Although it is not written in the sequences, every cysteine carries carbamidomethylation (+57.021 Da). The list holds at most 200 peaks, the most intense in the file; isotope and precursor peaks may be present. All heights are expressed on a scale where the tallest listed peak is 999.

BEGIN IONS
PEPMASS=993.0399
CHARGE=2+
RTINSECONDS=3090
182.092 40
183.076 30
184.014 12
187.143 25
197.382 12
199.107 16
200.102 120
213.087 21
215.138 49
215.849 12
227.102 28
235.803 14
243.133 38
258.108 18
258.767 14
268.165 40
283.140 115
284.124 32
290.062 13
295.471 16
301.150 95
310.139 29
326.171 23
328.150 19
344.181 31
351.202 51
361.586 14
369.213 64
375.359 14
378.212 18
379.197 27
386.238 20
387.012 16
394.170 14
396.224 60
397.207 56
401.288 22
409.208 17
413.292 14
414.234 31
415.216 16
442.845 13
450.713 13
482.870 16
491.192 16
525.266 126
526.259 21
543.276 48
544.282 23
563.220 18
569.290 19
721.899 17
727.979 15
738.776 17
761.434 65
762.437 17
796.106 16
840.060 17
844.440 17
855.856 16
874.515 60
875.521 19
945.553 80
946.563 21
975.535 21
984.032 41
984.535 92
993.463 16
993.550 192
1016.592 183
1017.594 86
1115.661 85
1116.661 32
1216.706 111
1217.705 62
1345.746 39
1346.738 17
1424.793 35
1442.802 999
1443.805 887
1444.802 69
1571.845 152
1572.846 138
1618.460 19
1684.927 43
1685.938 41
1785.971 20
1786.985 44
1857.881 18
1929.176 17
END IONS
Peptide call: QATLEPETVAAICTVLLR (confidence 99%)
Modifications: only the fixed ones; Molecular formula: C86H149N23O28S; Share of listed intensity explained: 83%; From protein: Putative complex I protein (CTHT_0052220, G0SDL6); Location: 504-521; Order taken from the database: Q1-A2, C13-V15, L16-R18
Assignments: 182.092 [b2-H2O], 183.076 [b2-NH3], 187.143 [internal-TL-CO], 199.107 [internal-EP-CO], 200.102 [b2], 215.138 [internal-TL], 227.102 [internal-EP], 243.133 [internal-LE], 283.140 [b3-H2O], 284.124 [b3-NH3], 301.150 [b3], 310.139 [internal-PET-H2O], 326.171 [internal-TLE-H2O], 328.150 [internal-PET], 344.181 [internal-TLE], 386.238 [a4], 396.224 [b4-H2O], 397.207 [b4-NH3], 401.288 [y3], 414.234 [b4], 415.216 [internal-ATLE], 525.266 [b5-H2O], 543.276 [b5], 544.282 [b5 13C], 569.290 [internal-PETVAA], 721.899 [y13++], 761.434 [y6], 762.437 [y6 13C], 874.515 [y7], 875.521 [y7 13C], 945.553 [y8], 946.563 [y8 13C], 984.032 [precursor-H2O++], 984.535 [precursor-H2O++ 13C], 1016.592 [y9], 1017.594 [y9 13C], 1115.661 [y10], 1116.661 [y10 13C], 1216.706 [y11], 1217.705 [y11 13C], 1345.746 [y12], 1346.738 [y12 13C], 1424.793 [y13-H2O], 1442.802 [y13], 1443.805 [y13 13C], 1444.802 [y13 13C2], 1571.845 [y14], 1572.846 [y14 13C], 1684.927 [y15], 1685.938 [y15 13C], 1785.971 [y16]

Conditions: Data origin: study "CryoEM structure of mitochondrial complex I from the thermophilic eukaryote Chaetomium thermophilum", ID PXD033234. The sample derives from Thermochaetoides thermophila. Purified complex I reduced with TCEP, alkylated with IAA, digested on S-Trap, C18 desalted; nanoLC on 50 cm C18 column, 45 min gradient, Orbitrap Fusion Lumos data-dependent HCD. Experimental condition: material: purified mitochondrial complex I. The digesting enzyme was trypsin. Acquisition details: instrument Orbitrap Fusion Lumos, fragmentation HCD.